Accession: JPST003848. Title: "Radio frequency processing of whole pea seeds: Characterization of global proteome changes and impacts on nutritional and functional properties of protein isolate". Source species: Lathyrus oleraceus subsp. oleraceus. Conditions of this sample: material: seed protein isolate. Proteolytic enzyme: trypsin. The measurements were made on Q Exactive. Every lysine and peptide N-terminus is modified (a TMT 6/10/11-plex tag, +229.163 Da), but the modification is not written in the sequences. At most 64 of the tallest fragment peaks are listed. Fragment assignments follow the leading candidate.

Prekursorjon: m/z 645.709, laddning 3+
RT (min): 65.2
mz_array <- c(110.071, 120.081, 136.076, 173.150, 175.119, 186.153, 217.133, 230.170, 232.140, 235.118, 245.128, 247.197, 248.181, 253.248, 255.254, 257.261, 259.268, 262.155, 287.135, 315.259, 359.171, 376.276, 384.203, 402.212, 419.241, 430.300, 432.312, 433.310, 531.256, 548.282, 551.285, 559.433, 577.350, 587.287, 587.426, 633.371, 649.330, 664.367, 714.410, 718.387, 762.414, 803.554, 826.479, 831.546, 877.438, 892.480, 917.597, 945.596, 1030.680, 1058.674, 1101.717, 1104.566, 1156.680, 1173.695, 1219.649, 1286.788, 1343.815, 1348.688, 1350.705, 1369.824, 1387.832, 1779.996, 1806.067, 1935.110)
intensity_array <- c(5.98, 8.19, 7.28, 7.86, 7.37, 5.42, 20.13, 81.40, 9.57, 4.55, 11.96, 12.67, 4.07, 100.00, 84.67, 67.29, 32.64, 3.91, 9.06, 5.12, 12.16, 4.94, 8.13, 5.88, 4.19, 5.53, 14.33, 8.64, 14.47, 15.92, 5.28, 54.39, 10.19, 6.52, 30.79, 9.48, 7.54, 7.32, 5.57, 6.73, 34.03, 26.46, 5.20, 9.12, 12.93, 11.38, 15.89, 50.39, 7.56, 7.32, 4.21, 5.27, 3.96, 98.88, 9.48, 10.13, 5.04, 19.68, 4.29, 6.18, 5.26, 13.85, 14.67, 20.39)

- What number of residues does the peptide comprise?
  Residues: 12.

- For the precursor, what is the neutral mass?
  1934.105 Da, the result of (m/z minus 1.00728) times 3.

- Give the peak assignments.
  120.081 [imm F], 230.170 [tag ion], 287.135 [y2-NH3], 359.171 [int PFN], 531.256 [y4-NH3], 548.282 [y4], 559.433 [a1], 587.426 [b1], 649.330 [y5], 762.414 [y6], 803.554 [a3], 831.546 [b3], 877.438 [y7], 917.597 [a4], 945.596 [b4], 1030.680 [a5], 1058.674 [b5], 1104.566 [y9], 1156.680 [b6-NH3], 1173.695 [b6], 1286.788 [b7], 1348.688 [y11], 1369.824 [b8-H2O], 1387.832 [b8], 1935.110 [precursor]

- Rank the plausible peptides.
    KPFNIDLTPFRE (0.99)

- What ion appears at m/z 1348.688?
  Ion y11 is the peak at m/z 1348.688: the last 11 residues (PFNIDLTPFRE), charge 1+.

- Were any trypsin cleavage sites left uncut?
  Missed cleavage count: 1; located after R11.

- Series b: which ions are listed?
  b1, b3, b4, b5, b6, b7 and b8.